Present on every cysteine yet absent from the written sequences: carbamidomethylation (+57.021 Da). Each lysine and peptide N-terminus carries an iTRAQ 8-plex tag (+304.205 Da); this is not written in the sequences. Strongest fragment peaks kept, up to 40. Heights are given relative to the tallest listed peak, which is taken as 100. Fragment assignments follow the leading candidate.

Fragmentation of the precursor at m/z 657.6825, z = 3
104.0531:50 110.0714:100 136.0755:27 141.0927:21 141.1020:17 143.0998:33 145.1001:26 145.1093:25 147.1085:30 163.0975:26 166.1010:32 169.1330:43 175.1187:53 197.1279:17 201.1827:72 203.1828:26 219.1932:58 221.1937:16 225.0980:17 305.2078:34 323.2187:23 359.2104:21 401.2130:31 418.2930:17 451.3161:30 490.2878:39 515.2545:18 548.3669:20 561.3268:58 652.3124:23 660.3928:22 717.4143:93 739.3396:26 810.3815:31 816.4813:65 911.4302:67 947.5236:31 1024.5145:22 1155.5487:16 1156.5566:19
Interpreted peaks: 110.0714 immonium H, 717.4143 b5, 911.4302 y8, 816.4813 b6, 561.3268 b3, 175.1187 y1, 104.0531 immonium M, 490.2878 b2, 810.3815 y7, 947.5236 b7, 401.2130 y3, 739.3396 y6, 652.3124 y5, 1024.5145 y9, 660.3928 b4, 1156.5566 y10 13C, 515.2545 y4, 225.0980 internal SH, 1155.5487 y10
Matches:
1. GQAVGVMITASHNPER (very strong, 99%)
Mods: only the fixed ones
Formula: C76[13C]7H139N26[15N]O26S
Calculated mass: 1970.0310 Da
Mass error: -2.7 ppm
Matched intensity: 56%
Cleavages seen: 13 of 15
From protein: phosphoacetylglucosamine mutase (PCOR1329_LOCUS51502, A0ABN9UTC6)
Protein positions: 72-87
Observed mass: 1970.026 Da

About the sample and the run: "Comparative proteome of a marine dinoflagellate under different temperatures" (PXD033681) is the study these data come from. The sample is from Prorocentrum donghaiense. Recorded for this sample: material: cells; medium: K medium in filtered seawater (30 psu); itraq mix: 19, 22, 25 and 28 °C, two biological replicates each. Proteins were proteolysed with trypsin. Fragmentation: HCD; instrument: Q Exactive.